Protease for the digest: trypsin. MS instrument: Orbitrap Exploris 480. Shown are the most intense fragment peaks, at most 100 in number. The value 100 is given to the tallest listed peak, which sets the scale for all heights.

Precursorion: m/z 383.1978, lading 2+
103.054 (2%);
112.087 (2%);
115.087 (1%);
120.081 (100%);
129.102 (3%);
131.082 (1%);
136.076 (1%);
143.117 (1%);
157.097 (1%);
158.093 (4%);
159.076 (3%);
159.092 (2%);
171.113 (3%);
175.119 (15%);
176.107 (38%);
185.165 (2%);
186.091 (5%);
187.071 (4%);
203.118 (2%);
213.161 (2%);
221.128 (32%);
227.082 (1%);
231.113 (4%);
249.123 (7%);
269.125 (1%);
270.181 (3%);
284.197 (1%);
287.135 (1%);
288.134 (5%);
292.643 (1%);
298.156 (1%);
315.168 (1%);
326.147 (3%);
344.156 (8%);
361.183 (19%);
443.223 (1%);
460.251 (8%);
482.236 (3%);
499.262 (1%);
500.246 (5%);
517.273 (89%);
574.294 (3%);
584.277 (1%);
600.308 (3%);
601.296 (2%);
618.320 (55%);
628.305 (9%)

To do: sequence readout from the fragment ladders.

Converting the precursor at m/z 383.1978 (2+) to neutral mass gives 764.381 Da.

With water plus a proton (19.018) as the starting point, the y ladder from the C-terminus reads:
y1 175.119: +156.101 = R
y ion 361.183: +186.064 = a gap consistent with W, or A + D, or E + G
y ion 460.251: +99.068 = V
y ion 517.273: +57.022 = G
y ion 618.320: +101.047 = T
Whole peptide (MH+) minus the last y ion: 147.07 = F

The steps fix FTGV<186.064>R, where a mass stands for residues that they leave open.

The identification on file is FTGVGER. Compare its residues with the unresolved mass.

Gap 186.064 -> GE (186.064)
Whole peptide: calculated 764.382 Da, measured 764.381.

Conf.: 0.99
Fragment matches:
112.09  immonium R-17
120.08  immonium F
129.10  internal GV-28
131.08  internal TG-28
157.10  internal GV
158.09  y1-17
159.08  internal TG
175.12  y1
187.07  internal GE
221.13  a2
231.11  b2-18
249.12  b2
287.14  y2-17
288.13  b3-18
315.17  internal TGVG
344.16  y3-17
361.18  y3
443.22  y4-17
460.25  y4
499.26  y5-18
500.25  y5-17
517.27  y5
600.31  y6-18
601.30  y6-17
618.32  y6